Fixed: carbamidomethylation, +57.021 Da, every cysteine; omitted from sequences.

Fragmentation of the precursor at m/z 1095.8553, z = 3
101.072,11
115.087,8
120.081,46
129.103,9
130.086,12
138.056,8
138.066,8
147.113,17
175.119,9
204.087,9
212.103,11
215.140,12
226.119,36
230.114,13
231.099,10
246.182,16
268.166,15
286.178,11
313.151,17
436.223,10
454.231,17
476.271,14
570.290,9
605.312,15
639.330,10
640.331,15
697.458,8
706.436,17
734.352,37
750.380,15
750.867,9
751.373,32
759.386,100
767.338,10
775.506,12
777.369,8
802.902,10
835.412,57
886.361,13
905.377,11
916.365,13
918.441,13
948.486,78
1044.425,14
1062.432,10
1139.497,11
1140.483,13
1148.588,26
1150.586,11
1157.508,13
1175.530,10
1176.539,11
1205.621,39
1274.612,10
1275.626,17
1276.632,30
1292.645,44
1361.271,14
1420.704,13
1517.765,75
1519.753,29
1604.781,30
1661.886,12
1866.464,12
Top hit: ELAGTMDGEGTLFQTESPQSGSILTEETEVK selected as M+1, good, 90%
Mods: none
Chemical formula: C138H222N34O56S
Bonds covered: 15 of 30
Organism: Homo sapiens
Matched peaks: {"imm. Q": 101.07, "imm. F": 120.08, "y1-H2O": 129.10, "y1-NH3": 130.09, "y1": 147.11, "internal-QT-H2O": 212.10, "a2": 215.14, "internal-PQ": 226.12, "internal-QT": 230.11, "y2": 246.18, "a3": 286.18, "internal-SPQ": 313.15, "b5-H2O": 454.23, "y4": 476.27, "internal-PQSGSI": 570.29, "y5": 605.31, "y6": 734.35, "y14-H2O^2": 750.38, "y14-NH3^2": 750.87, "y14-NH3^2 iso1": 751.37, "y14^2": 759.39, "y15^2": 802.90, "y7": 835.41, "b9-H2O": 886.36, "y8": 948.49, "b11-H2O": 1044.43, "b11": 1062.43, "y10": 1148.59, "b12-H2O": 1157.51, "b12": 1175.53, "b12 iso1": 1176.54, "y11": 1205.62, "y12-NH3": 1275.63, "y12-NH3 iso1": 1276.63, "y12": 1292.65, "y13": 1420.70, "y14": 1517.77, "y15": 1604.78}

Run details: Organism: Homo sapiens. Sample conditions: material: cell line; strain: OVCA433. Protease used: trypsin. Peptides were fragmented with HCD.